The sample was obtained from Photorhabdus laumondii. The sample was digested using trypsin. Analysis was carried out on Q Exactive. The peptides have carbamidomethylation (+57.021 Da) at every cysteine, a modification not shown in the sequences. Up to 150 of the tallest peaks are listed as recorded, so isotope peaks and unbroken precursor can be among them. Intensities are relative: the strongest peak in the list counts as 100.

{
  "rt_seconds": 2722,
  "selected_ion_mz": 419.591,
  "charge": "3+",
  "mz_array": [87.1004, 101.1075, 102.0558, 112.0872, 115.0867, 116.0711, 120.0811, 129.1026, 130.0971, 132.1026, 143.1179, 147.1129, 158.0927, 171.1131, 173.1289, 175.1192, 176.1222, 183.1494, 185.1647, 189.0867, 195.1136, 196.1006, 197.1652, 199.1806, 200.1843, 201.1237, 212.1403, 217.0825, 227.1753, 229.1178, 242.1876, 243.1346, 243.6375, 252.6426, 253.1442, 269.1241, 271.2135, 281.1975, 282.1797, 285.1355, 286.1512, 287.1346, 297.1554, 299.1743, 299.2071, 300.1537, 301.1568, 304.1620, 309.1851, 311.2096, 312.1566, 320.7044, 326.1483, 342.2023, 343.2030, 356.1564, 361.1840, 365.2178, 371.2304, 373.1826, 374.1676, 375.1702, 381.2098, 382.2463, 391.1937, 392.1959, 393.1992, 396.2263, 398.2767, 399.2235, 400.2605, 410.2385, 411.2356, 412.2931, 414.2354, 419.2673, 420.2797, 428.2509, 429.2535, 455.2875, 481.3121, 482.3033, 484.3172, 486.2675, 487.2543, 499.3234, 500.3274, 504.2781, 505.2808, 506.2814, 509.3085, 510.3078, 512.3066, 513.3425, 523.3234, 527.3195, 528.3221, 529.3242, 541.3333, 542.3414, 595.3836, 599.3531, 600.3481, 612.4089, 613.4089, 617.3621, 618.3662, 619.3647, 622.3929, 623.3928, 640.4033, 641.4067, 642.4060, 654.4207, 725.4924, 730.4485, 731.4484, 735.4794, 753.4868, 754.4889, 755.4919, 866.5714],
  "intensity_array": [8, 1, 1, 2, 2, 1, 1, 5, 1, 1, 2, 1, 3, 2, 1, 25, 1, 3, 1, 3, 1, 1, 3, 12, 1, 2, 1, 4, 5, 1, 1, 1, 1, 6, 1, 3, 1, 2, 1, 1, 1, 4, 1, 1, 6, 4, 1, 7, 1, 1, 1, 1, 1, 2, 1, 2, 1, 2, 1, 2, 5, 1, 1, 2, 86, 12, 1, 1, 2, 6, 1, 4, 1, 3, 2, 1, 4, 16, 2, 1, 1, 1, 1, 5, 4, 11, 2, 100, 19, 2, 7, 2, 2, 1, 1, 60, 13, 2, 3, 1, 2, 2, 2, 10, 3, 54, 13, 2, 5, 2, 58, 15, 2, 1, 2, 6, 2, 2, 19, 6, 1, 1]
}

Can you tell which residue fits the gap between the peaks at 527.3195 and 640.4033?
Spacing 113.0838 -> leucine or isoleucine (L/I), residue mass 113.0841.

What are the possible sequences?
{"KGIEVLLLSER": "99%"}

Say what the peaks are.
101.1075 a(1)
102.0558 immonium E
112.0872 immonium R-NH3
143.1179 internal GI-CO
158.0927 y(1)-NH3
171.1131 internal GI
173.1289 internal LS-CO
175.1192 y(1)
176.1222 y(1) isotope
189.0867 internal SE-CO
196.1006 y(3)++
199.1806 internal LL-CO
200.1843 internal LL-CO isotope
201.1237 internal LS
217.0825 internal SE
227.1753 internal LL
229.1178 internal EV
243.1346 internal IE
252.6426 y(4)++
253.1442 y(4)++ isotope
271.2135 a(3)
281.1975 b(3)-H2O
282.1797 b(3)-NH3
286.1512 y(2)-H2O
287.1346 y(2)-NH3
299.2071 b(3)
300.1537 internal GIE
301.1568 internal GIE isotope
304.1620 y(2)
309.1851 y(5)++
320.7044 b(6)++
342.2023 internal IEV
343.2030 internal IEV isotope
373.1826 y(3)-H2O
374.1676 y(3)-NH3
375.1702 y(3)-NH3 isotope
391.1937 y(3)
392.1959 y(3) isotope
393.1992 y(3) 2nd isotope
399.2235 internal GIEV
400.2605 a(4)
410.2385 b(4)-H2O
411.2356 b(4)-H2O isotope
428.2509 b(4)
429.2535 b(4) isotope
455.2875 internal IEVL
486.2675 y(4)-H2O
487.2543 y(4)-NH3
499.3234 a(5)
500.3274 a(5) isotope
504.2781 y(4)
505.2808 y(4) isotope
506.2814 y(4) 2nd isotope
509.3085 b(5)-H2O
510.3078 b(5)-H2O isotope
527.3195 b(5)
528.3221 b(5) isotope
529.3242 b(5) 2nd isotope
599.3531 y(5)-H2O
600.3481 y(5)-H2O isotope
612.4089 a(6)
613.4089 a(6) isotope
617.3621 y(5)
618.3662 y(5) isotope
619.3647 y(5) 2nd isotope
622.3929 b(6)-H2O
623.3928 b(6)-H2O isotope
640.4033 b(6)
641.4067 b(6) isotope
642.4060 b(6) 2nd isotope
725.4924 a(7)
730.4485 y(6)
731.4484 y(6) isotope
735.4794 b(7)-H2O
753.4868 b(7)
754.4889 b(7) isotope
755.4919 b(7) 2nd isotope
866.5714 b(8)

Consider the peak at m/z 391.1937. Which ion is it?
The ion y(3) gives the peak at m/z 391.1937; it corresponds to the last 3 residues (SER), charge 1+.

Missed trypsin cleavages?
1 left uncut: after K1.

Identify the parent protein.
Chaperone protein HtpG (htpG, Q7N0P4), residues 456 to 466.

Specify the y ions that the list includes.
y1, y2, y3, y4, y5 and y6.